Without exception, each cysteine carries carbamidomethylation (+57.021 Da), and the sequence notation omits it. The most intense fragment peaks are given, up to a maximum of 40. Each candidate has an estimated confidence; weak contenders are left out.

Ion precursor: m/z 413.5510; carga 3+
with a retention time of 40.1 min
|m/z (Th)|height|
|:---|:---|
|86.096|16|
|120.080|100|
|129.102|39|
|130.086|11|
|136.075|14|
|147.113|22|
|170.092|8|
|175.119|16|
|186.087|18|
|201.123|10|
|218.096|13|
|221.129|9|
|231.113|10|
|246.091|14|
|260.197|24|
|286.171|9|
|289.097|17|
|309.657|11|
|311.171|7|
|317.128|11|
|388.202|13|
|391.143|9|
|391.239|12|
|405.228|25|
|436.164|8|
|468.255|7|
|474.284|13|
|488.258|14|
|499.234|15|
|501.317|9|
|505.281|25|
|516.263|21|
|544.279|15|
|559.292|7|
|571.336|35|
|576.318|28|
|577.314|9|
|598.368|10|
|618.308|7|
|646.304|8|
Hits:
1. KVCQFANMLK (0.99)
PTMs: only the fixed ones
Elemental formula: C54H91N15O14S2
Intensity explained: 65%
Protein: Acetyl-coenzyme A synthetase (TGME49_266640, A0A125YT21)
Neutral mass: 1237.631 Da
Residues whose order the peaks leave open: K1-C3
Assignments: 120.080 is Imm-F; 129.102 is y1-H2O; 576.318 is y5; 505.281 is y4; 260.197 is y2; 147.113 is y1; 516.263 is b4; 186.087 is internal-AN; 289.097 is internal-CQ; 86.096 is Imm-L/I; 499.234 is b4-NH3; 488.258 is y4-NH3; 246.091 is internal-NM; 388.202 is b3; 218.096 is internal-NM-CO; 391.239 is y3; 130.086 is y1-NH3; 317.128 is internal-ANM; 436.164 is internal-CQF; 646.304 is b5-NH3; 559.292 is y5-NH3

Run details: The analysed material came from Toxoplasma gondii ME49. Conditions of this sample: strain: ME49; extract: in-gel tryptic digest. Digestion was done with trypsin. Spectra were acquired on Orbitrap Eclipse.